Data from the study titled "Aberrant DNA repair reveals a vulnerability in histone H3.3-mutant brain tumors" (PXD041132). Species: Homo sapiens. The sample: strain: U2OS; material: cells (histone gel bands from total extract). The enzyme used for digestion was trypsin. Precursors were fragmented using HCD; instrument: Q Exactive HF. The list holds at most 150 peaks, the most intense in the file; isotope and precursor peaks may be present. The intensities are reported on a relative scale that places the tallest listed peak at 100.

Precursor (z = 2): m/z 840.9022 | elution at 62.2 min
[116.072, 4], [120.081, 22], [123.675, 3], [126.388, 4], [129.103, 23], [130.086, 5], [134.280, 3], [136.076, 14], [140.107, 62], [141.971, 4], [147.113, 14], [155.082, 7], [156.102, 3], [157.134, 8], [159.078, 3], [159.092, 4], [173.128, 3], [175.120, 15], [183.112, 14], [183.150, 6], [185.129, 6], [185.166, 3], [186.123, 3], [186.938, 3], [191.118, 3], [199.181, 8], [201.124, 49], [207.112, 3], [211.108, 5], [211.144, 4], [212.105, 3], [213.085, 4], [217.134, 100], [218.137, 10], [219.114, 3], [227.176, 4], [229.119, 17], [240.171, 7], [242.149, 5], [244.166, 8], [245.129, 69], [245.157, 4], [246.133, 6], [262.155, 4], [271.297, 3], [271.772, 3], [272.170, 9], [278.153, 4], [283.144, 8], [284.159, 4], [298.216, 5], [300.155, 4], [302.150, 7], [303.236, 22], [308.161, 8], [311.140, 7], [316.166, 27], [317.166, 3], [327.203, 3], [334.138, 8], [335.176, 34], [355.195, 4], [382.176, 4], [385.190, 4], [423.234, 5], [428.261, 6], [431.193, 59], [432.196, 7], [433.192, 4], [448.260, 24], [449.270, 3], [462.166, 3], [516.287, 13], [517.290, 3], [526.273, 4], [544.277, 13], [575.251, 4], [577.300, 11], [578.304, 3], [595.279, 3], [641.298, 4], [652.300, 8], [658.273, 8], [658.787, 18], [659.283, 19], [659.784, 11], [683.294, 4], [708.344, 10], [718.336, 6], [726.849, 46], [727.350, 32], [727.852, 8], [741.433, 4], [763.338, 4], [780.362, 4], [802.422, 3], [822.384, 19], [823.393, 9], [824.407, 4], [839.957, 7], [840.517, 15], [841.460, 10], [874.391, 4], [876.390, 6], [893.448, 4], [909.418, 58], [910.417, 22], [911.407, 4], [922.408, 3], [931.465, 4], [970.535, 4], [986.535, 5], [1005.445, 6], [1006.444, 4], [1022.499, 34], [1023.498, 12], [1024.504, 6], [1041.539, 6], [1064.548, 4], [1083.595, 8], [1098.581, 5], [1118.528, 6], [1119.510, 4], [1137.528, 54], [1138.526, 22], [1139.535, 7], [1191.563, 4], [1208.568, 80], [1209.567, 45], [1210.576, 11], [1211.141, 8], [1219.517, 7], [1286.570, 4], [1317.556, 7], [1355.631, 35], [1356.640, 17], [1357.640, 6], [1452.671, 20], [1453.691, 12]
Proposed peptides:
* EVPFADLSNMEIGMK (99%)
Modified residues: none
Monoisotopic mass: 1679.7899 Da
Protein's organism: Homo sapiens
Order taken from the database: E1-V2
Fragment assignments: 120.081 = imm(F) | 129.103 = y1-H2O | 130.086 = y1-NH3 | 147.113 = y1 | 191.118 = int(FA-CO) | 201.124 = a2 | 211.108 = b2-H2O | 217.134 = int(PF-CO) | 218.137 = int(PF-CO) iso1 | 219.114 = int(FA) | 229.119 = b2 | 245.129 = int(PF) | 246.133 = int(PF) iso1 | 278.153 = y2 | 300.155 = int(ADL) | 308.161 = b3-H2O | 316.166 = int(PFA) | 317.166 = y3-H2O | 334.138 = int(FAD) | 335.176 = y3 | 431.193 = int(PFAD) | 432.196 = int(PFAD) iso1 | 448.260 = y4 | 462.166 = int(SNME) | 544.277 = b5 | 577.300 = y5 | 578.304 = y5 iso1 | 641.298 = b6-H2O | 708.344 = y6 | 718.336 = y13-NH3(2+) | 726.849 = y13(2+) | 727.350 = y13(2+) iso1 | 727.852 = y13(2+) iso2 | 822.384 = y7 | 823.393 = y7 iso1 | 909.418 = y8 | 910.417 = y8 iso1 | 1022.499 = y9 | 1023.498 = y9 iso1 | 1024.504 = y9 iso2 | 1119.510 = y10-H2O | 1137.528 = y10 | 1138.526 = y10 iso1 | 1139.535 = y10 iso2 | 1208.568 = y11 | 1209.567 = y11 iso1 | 1210.576 = y11 iso2 | 1355.631 = y12 | 1356.640 = y12 iso1 | 1357.640 = y12 iso2